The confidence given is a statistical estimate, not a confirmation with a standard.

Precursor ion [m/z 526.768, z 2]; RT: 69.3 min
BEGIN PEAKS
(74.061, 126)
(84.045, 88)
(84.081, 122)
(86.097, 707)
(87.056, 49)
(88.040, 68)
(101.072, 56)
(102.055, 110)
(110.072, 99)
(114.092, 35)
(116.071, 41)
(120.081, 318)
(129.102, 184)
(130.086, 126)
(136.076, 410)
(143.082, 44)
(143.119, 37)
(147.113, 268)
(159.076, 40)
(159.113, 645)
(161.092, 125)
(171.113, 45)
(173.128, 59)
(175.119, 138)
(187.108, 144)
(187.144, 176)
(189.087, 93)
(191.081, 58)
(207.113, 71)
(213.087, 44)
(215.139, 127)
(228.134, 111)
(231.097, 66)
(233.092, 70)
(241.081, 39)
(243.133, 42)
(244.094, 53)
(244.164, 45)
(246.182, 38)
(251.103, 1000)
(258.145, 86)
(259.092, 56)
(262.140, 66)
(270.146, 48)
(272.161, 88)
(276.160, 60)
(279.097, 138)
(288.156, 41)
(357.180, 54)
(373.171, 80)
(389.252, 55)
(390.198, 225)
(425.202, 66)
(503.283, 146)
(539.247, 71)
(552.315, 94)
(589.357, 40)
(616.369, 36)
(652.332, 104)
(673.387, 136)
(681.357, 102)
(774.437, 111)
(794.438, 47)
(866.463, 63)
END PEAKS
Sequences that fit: {"DYTGIINEK": "high"}
Formula: C46H73N11O17; Intensity explained: 58%; Bonds covered: 7 of 8; Species: Caenorhabditis elegans
Marked peaks:
y1	147.113
y2	276.160
y3	390.198
y4	503.283
y5	616.369
y6	673.387
y7	774.437
b2	279.097
y1-18	129.102
y1-17	130.086
y2-18	258.145
y3-17	373.171
a1	88.040
a2	251.103
int. GI-28	143.119
int. TG	159.076
int. GI	171.113
int. IN	228.134
int. NE	244.094
int. TGI	272.161
int. INE	357.180
immonium T	74.061
immonium E-18	84.045
immonium K-17	84.081
immonium L/I	86.097
immonium N	87.056
immonium E	102.055
immonium Y	136.076

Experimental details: The study covers Caenorhabditis elegans and Homo sapiens. The peptides come from proteins digested with trypsin. Instrument = Q Exactive HF; fragmentation = HCD.